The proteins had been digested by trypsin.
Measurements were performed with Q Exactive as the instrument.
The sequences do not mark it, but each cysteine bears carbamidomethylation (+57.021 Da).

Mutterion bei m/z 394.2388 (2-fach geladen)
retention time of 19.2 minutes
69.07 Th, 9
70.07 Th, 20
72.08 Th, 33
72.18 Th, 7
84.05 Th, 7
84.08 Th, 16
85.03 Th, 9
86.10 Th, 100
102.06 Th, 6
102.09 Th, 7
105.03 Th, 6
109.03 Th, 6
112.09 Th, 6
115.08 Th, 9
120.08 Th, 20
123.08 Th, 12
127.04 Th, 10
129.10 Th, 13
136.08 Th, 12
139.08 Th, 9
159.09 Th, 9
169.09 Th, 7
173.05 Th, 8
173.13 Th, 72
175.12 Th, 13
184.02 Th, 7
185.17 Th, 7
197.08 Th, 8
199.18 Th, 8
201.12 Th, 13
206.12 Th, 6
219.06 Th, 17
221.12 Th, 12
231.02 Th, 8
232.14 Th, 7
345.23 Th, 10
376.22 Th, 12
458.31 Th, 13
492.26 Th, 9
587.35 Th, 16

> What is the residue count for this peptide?
Peptide length = 7 residues.

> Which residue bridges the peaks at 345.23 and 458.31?
Gap of 113.08 observed, consistent with residue mass 113.08 for leucine or isoleucine (L/I).

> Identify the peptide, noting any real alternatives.
SLELLGR
Match probability: 99%

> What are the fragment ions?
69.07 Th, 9 ?
70.07 Th, 20 ?
72.08 Th, 33 ?
72.18 Th, 7 ?
84.05 Th, 7 immonium E-H2O
84.08 Th, 16 ?
85.03 Th, 9 ?
86.10 Th, 100 immonium L/I
102.06 Th, 6 immonium E
102.09 Th, 7 ?
105.03 Th, 6 ?
109.03 Th, 6 ?
112.09 Th, 6 immonium R-NH3
115.08 Th, 9 ?
120.08 Th, 20 ?
123.08 Th, 12 ?
127.04 Th, 10 ?
129.10 Th, 13 ?
136.08 Th, 12 ?
139.08 Th, 9 ?
159.09 Th, 9 ?
169.09 Th, 7 ?
173.05 Th, 8 ?
173.13 Th, 72 a2
175.12 Th, 13 y1
184.02 Th, 7 ?
185.17 Th, 7 ?
197.08 Th, 8 ?
199.18 Th, 8 ?
201.12 Th, 13 b2
206.12 Th, 6 ?
219.06 Th, 17 ?
221.12 Th, 12 ?
231.02 Th, 8 ?
232.14 Th, 7 y2
345.23 Th, 10 y3
376.22 Th, 12 ?
458.31 Th, 13 y4
492.26 Th, 9 ?
587.35 Th, 16 y5

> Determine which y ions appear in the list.
y1, y2, y3, y4 and y5.